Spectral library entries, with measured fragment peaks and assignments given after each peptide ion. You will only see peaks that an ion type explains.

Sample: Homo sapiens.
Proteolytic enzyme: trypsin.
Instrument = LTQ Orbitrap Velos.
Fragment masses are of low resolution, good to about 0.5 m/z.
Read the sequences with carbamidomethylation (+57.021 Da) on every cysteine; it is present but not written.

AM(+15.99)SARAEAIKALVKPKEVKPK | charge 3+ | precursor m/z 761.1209
244.25 81 y(2)
728.87 260 y(6)
729.85 150 y(6) iso1
733.67 216 b(7)
739.60 791 y(13) 2+
875.37 52 y(16) 2+
906.15 250 b(17) 2+
955.96 215 b(18) 2+
1019.85 999 b(19) 2+
Reliability: very strong

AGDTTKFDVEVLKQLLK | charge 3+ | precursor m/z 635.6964
421.33 539 y(7) 2+
483.32 603 y(4)-H2O
484.36 179 y(4)-H2O iso1
485.93 341 y(8) 2+
501.23 414 y(4)
533.22 271 b(10) 2+
535.38 553 y(9) 2+
554.85 877 y(14) 3+
582.21 184 b(11) 2+
593.15 999 y(10) 2+ or y(15) 3+
666.35 322 y(11) 2+
730.51 581 y(12) 2+
742.43 399 y(6)
743.61 181 y(6) iso1
771.95 452 y(13)-H2O 2+
780.87 301 y(13) 2+
823.42 858 b(15) 2+ or y(7)-H2O
831.69 890 y(14) 2+
841.59 459 y(7)
871.15 411 b(16)-H2O 2+
879.96 716 b(16) 2+ or y(15)-H2O 2+
888.91 807 y(15) 2+
935.39 458 b(9)
1064.36 968 b(10)
1276.63 417 b(12)
Reliability: very strong

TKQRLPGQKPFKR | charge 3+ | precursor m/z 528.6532
175.17 98 y(1)
229.99 49 b(2)
455.43 99 b(8) 2+
479.30 62 y(8) 2+
514.18 202 b(4)
519.50 505 b(9) 2+
547.30 590 y(4)
548.32 228 y(4) iso1
567.96 52 b(10) 2+
614.00 151 y(10) 2+
627.33 81 b(5)
641.51 87 b(11) 2+
678.09 999 y(11) 2+
705.37 234 b(12) 2+
781.39 35 b(7)
909.51 90 b(8)
910.63 56 b(8) iso1
1037.51 65 b(9)
Reliability: strong